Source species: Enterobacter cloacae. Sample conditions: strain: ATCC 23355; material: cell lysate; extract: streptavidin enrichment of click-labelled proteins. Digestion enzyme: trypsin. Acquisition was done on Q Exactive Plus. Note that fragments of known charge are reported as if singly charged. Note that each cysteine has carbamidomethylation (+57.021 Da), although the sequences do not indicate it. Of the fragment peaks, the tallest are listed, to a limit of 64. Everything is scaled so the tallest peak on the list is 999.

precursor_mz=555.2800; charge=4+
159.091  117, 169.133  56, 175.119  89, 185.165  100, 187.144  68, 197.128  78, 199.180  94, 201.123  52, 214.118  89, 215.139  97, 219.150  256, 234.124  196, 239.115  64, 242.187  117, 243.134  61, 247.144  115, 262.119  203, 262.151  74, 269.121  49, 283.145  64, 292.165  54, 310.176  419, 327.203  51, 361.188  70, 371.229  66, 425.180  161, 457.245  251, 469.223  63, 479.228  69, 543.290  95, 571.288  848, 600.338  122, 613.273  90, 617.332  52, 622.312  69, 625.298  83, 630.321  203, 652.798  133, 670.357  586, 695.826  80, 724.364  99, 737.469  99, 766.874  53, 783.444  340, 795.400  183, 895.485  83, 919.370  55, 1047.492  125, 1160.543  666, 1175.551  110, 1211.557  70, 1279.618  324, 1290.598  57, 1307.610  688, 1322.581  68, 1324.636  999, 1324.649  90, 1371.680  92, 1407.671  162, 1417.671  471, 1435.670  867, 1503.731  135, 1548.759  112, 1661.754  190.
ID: LKEVM[+15.9949]EYHNFQLVNFYK (0.99)
Modified residues: oxidation on M5; Calculated mass: 2217.0929 Da; Error: -0.9 ppm; Share of listed intensity explained: 59%; Backbone bonds with an ion: 10 of 16; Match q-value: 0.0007; Protein: Adenylosuccinate synthetase (purA, A0A144JD77); Position in protein: 176-192; Stretches of unproven order: L1-K2, V4-M5, E6-N9, Y16-K17
Peaks accounted for:
159.091  117 [none], 169.133  56 [none], 175.119  89 [none], 185.165  100 [none], 187.144  68 [none], 197.128  78 [none], 199.180  94 [none], 201.123  52 [none], 214.118  89 [VN internal], 215.139  97 [none], 219.150  256 [none], 234.124  196 [NF-CO internal], 239.115  64 [none], 242.187  117 [b2], 243.134  61 [none], 247.144  115 [none], 262.119  203 [NF internal], 262.151  74 [none], 269.121  49 [none], 283.145  64 [none], 292.165  54 [y2-H2O], 310.176  419 [y2], 327.203  51 [LVN internal], 361.188  70 [VNF internal], 371.229  66 [b3], 425.180  161 [NFY internal], 457.245  251 [y3], 469.223  63 [none], 479.228  69 [b11+++], 543.290  95 [none], 571.288  848 [y4], 600.338  122 [none], 613.273  90 [none], 617.332  52 [b5], 622.312  69 [none], 625.298  83 [none], 630.321  203 [none], 652.798  133 [none], 670.357  586 [y5], 695.826  80 [none], 724.364  99 [none], 737.469  99 [none], 766.874  53 [none], 783.444  340 [y6], 795.400  183 [none], 895.485  83 [none], 919.370  55 [none], 1047.492  125 [none], 1160.543  666 [b9], 1175.551  110 [none], 1211.557  70 [none], 1279.618  324 [a10], 1290.598  57 [none], 1307.610  688 [b10], 1322.581  68 [none], 1324.636  999 [none], 1324.649  90 [none], 1371.680  92 [b11-CH4SO], 1407.671  162 [a11], 1417.671  471 [b11-H2O], 1435.670  867 [b11], 1503.731  135 [none], 1548.759  112 [b12], 1661.754  190 [none].